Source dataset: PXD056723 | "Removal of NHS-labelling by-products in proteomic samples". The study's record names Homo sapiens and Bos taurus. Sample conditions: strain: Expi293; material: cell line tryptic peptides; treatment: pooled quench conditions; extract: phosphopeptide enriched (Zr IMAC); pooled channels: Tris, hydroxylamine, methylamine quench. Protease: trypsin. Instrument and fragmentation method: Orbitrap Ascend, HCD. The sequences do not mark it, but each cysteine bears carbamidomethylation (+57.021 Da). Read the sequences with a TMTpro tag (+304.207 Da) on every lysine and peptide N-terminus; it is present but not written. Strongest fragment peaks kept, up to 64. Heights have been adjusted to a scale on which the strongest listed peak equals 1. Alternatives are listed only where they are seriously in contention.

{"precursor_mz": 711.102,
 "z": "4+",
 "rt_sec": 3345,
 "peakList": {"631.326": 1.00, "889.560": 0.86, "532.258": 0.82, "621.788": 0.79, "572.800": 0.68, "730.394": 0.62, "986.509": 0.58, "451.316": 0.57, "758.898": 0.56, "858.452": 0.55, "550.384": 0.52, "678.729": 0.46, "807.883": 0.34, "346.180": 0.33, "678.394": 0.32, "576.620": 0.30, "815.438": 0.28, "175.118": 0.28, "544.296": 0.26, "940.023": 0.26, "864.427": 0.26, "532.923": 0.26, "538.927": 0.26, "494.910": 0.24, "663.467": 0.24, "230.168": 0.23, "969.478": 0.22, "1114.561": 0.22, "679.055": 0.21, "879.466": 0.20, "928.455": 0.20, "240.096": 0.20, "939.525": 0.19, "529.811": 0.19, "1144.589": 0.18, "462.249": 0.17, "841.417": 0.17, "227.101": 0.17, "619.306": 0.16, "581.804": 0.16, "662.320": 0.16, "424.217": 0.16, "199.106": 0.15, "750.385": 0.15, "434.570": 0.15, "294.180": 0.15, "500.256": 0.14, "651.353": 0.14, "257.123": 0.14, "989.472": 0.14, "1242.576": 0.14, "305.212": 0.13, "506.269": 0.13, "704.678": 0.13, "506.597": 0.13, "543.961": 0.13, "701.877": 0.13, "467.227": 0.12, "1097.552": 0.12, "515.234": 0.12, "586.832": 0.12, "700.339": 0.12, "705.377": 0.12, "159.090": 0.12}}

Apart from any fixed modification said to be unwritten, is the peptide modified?
Yes, record phosphorylation on S3.

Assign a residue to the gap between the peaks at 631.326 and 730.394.
The gap is 99.068, which matches valine (V), residue mass 99.068.

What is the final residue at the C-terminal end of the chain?
R, arginine.

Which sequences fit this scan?
HKS(ph)DNETNLQQQVVWGNR, probability 99%

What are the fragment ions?
- 159.090: W immonium
- 175.118: y1
- 257.123: internal-QQ
- 305.212: cleaved tag
- 346.180: y3
- 424.217: b5³⁺
- 467.227: b6³⁺
- 515.234: y4-NH3
- 529.811: b4-H3PO4²⁺
- 532.258: y4
- 538.927: b8³⁺
- 576.620: b9³⁺
- 586.832: b5-H3PO4²⁺
- 619.306: b10³⁺
- 631.326: y5
- 651.353: b6-H3PO4²⁺
- 700.339: b6²⁺
- 701.877: b7-H3PO4²⁺
- 704.678: b12³⁺
- 730.394: y6
- 758.898: b8-H3PO4²⁺
- 807.883: b8²⁺
- 815.438: b9-H3PO4²⁺
- 841.417: y7-NH3
- 858.452: y7
- 864.427: b9²⁺
- 879.466: b10-H3PO4²⁺
- 928.455: b10²⁺
- 969.478: y8-NH3
- 986.509: y8
- 1114.561: y9